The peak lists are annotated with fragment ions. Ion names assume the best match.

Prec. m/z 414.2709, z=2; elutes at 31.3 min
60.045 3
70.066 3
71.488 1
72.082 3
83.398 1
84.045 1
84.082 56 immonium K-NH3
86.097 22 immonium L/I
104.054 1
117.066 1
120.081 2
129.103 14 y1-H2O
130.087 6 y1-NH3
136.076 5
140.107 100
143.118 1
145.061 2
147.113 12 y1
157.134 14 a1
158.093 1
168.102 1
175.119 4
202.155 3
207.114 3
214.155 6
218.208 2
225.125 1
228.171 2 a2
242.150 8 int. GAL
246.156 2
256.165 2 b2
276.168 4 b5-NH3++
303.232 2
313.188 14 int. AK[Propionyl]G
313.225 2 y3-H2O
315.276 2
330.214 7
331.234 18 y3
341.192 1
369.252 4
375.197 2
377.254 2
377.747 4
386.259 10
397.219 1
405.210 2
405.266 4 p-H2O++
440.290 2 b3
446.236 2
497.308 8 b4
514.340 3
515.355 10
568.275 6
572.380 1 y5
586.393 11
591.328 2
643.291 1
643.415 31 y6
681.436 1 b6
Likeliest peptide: K[Propionyl]AK[Propionyl]GALK
Posterior probability: 0.85
Competing matches: none of these, 0.15
Modifications: propionylation on K1 and propionylation on K3 | Calculated mass: 826.5276 Da | Precursor mass error: -0.5 ppm | Cleavages seen: 5 of 6 | Protein match: Cilia- and flagella-associated protein 46 (CFAP46, Q8IYW2) | Species: Homo sapiens

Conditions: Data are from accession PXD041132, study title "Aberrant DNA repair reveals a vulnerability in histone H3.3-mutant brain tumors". Sample species: Homo sapiens. Sample conditions: strain: U2OS; material: cells (histone gel bands from total extract). Enzyme used for proteolysis: trypsin. Mass spectrometer Q Exactive HF, fragmentation HCD.